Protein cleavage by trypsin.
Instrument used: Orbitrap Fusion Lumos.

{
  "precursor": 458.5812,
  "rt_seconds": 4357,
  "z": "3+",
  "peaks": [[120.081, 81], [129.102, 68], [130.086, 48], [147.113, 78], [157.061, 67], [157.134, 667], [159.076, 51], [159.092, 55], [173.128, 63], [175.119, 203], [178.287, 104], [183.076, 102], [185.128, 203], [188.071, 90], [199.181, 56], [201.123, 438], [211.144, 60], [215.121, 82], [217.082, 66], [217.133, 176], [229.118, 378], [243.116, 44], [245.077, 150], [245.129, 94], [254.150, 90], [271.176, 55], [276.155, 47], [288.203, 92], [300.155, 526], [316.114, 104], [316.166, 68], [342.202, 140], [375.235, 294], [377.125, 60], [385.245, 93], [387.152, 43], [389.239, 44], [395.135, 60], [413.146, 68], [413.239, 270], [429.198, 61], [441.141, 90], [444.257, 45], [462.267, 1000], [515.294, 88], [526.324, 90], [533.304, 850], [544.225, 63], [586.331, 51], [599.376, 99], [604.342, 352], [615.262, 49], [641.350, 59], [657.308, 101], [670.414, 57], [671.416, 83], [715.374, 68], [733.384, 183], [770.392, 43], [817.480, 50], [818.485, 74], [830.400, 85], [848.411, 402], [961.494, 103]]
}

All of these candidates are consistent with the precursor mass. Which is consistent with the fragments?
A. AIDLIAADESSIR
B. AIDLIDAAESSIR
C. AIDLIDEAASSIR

The peptide is AIDLIDEAASSIR (C).

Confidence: firm, 99%
Peaks accounted for: 175.119 y1 | 288.203 y2 | 375.235 y3 | 462.267 y4 | 533.304 y5 | 604.342 y6 | 733.384 y7 | 848.411 y8 | 961.494 y9 | 185.128 b2 | 300.155 b3 | 413.239 b4 | 526.324 b5 | 641.350 b6 | 770.392 b7 | 271.176 y2-17 | 444.257 y4-18 | 515.294 y5-18 | 586.331 y6-18 | 715.374 y7-18 | 830.400 y8-18 | 157.134 a2 | 385.245 a4 | 159.076 int(AS) | 173.128 int(SI-28) | 201.123 int(SI) | 217.082 int(DE-28) | 229.118 int(ID) | 245.077 int(DE) | 316.114 int(DEA) | 342.202 int(IDL) | 387.152 int(DEAA) | 429.198 int(IDEA)